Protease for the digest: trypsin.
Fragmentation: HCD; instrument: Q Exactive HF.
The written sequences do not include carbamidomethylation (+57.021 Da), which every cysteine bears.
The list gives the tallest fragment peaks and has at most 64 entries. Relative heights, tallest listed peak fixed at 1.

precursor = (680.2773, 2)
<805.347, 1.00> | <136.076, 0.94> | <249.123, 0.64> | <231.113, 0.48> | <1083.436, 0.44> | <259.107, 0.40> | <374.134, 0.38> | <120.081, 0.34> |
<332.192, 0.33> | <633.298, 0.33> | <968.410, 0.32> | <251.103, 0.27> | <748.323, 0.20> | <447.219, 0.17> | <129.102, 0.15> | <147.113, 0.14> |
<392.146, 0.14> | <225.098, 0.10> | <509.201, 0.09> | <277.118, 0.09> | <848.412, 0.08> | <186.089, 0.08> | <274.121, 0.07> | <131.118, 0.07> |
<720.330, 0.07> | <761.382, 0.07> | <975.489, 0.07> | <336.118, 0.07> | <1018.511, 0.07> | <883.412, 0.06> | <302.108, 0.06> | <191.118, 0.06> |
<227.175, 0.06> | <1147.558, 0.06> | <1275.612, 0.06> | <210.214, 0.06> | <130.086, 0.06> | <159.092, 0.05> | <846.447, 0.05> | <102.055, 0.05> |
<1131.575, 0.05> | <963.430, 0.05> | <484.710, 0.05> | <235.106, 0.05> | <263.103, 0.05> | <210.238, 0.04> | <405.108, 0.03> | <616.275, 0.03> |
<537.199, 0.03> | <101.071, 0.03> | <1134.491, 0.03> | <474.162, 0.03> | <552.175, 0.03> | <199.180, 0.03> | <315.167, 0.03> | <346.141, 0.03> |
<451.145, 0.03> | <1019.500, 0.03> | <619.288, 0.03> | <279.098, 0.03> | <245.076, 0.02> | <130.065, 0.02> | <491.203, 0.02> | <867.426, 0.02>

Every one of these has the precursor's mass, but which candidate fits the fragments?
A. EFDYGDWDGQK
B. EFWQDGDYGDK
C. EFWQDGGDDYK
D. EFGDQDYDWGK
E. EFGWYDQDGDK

Candidate A, EFDYGDWDGQK. The b and y ions that match come to 11 for A, 3 for B, 3 for C, 3 for D and 3 for E.

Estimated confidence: near certain
Peak labels: 101.071: immonium Q; 102.055: a1; 120.081: immonium F; 129.102: y1-H2O; 130.086: y1-NH3; 136.076: immonium Y; 147.113: y1; 159.092: immonium W; 186.089: GQ internal; 235.106: FD-CO internal; 249.123: a2; 251.103: DY-CO internal; 259.107: b2-H2O; 263.103: FD internal; 277.118: b2; 279.098: DY internal; 315.167: y3-NH3; 332.192: y3; 336.118: DYG internal; 374.134: b3-H2O; 392.146: b3; 447.219: y4; 451.145: DYGD internal; 474.162: GDWD internal; 484.710: y8^2+; 537.199: b4-H2O; 616.275: y5-NH3; 633.298: y5; 748.323: y6; 805.347: y7; 968.410: y8; 1083.436: y9
Further peaks fit a co-eluting peptide: ICDEFVQEGLSEEEARK, 3+, precursor 680.32. Ions: 274.121: b2; 761.382: y6; 848.412: y7; 1018.511: y9; 1147.558: y10; 1275.612: y11